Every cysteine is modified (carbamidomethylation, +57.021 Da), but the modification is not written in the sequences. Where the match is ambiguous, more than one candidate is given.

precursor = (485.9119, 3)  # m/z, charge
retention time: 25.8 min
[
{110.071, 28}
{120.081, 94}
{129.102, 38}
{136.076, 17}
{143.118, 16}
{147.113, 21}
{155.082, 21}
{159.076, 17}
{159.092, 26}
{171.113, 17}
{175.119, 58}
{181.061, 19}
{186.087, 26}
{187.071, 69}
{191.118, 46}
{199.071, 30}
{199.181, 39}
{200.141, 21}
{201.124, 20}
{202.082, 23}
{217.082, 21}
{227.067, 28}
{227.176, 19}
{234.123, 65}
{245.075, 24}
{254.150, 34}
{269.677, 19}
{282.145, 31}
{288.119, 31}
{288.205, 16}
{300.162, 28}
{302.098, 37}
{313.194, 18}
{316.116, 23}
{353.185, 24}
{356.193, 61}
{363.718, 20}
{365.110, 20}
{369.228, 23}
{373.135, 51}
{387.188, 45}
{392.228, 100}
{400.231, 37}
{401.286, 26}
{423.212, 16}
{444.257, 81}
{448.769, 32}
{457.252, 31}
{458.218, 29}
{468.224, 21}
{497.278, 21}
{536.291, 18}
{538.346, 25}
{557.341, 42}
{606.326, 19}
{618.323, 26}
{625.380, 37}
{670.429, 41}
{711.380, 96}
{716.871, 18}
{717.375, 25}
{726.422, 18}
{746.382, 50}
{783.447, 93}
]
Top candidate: EDSNNLGTSHLLR - firm, 99%
Modifications: none; Calculated mass: 1454.7114 Da; Share of listed intensity explained: 28%; Cleavages seen: 9 of 12; Protein: Cytochrome b-c1 complex subunit 2, mitochondrial (Uqcrc2, Q9DB77); Residues: 72-84; Protein's organism: Mus musculus; Measured neutral mass: 1454.714 Da; Cleavage: one end was not made by the enzyme; Stretches of unproven order: E1-D2, S3-N5
Ions assigned: {"175.119": "y(1) +R", "288.205": "y(2) +L", "401.286": "y(3) +L", "538.346": "y(4) +H", "269.677": "y(4) 2+", "625.380": "y(5) +S", "313.194": "y(5) 2+", "726.422": "y(6) +T", "363.718": "y(6) 2+", "783.447": "y(7) +G", "392.228": "y(7) 2+", "448.769": "y(8) 2+ +L", "606.326": "y(11) 2+ +SNN", "245.075": "b(2) +ED", "497.278": "y(9)-NH3 2+", "227.067": "b(2)-H2O", "217.082": "a(2)", "110.071": "immonium H"}

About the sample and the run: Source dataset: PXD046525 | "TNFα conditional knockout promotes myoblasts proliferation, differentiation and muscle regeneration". Sample organism: Mus musculus. Enzyme used for proteolysis: trypsin. Mass spectrometer Orbitrap Exploris 480, fragmentation HCD.